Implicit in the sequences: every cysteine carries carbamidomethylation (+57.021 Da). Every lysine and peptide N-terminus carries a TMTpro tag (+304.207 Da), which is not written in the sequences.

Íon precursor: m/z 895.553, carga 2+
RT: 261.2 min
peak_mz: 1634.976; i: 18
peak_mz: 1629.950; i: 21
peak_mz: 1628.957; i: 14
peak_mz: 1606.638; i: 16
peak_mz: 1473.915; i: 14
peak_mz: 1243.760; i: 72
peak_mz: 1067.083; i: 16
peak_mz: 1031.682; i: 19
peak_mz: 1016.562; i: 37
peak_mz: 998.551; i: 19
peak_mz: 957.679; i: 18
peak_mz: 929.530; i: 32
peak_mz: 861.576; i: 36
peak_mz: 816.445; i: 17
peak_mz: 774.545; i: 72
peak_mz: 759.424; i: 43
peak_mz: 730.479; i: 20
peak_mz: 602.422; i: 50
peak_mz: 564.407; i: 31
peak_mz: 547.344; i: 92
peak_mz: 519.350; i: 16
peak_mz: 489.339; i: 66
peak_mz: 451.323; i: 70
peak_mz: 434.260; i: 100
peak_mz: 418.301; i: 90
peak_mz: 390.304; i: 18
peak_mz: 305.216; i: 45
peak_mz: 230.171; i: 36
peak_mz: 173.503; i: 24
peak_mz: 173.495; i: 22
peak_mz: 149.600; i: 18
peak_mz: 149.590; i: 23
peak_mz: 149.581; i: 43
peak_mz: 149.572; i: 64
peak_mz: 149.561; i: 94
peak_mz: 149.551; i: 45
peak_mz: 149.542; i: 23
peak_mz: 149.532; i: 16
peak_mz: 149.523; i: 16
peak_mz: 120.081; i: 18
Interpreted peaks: 451.323 y1, 564.407 y2, 774.545 y4, 861.576 y5, 1031.682 y7, 1243.760 y9, 434.260 b1, 547.344 b2, 759.424 b4, 816.445 b5, 929.530 b6, 1016.562 b7, 998.551 b7-H2O, 519.350 a2, 305.216 tag ion
Shortlist: {"ELPDGLSPLLK": "99%"}
Mods: only the fixed ones; Molecular formula: C70[13C]14H142N14[15N]4O23; Calculated mass: 1789.0846 Da; Source protein: Cdc42 effector protein 2 (Cdc42ep2, Q8JZX9); Location: 95-105; Protein's organism: Mus musculus; Observed mass: 1789.091 Da; Residues the ladder does not order: P3-D4, P8-L9

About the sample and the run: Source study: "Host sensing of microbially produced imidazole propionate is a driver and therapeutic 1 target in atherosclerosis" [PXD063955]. Source organism: Mus musculus. Cells lysed in 2% SDS/TCEP buffer with protease and phosphatase inhibitors, boiled, clarified; protein digested and analysed by LC-MS/MS on an Orbitrap Fusion, likely isobaric-labelled multiplexes with peptide fractions. Enzyme: trypsin. The spectra come from Orbitrap Fusion, and fragmentation was by HCD.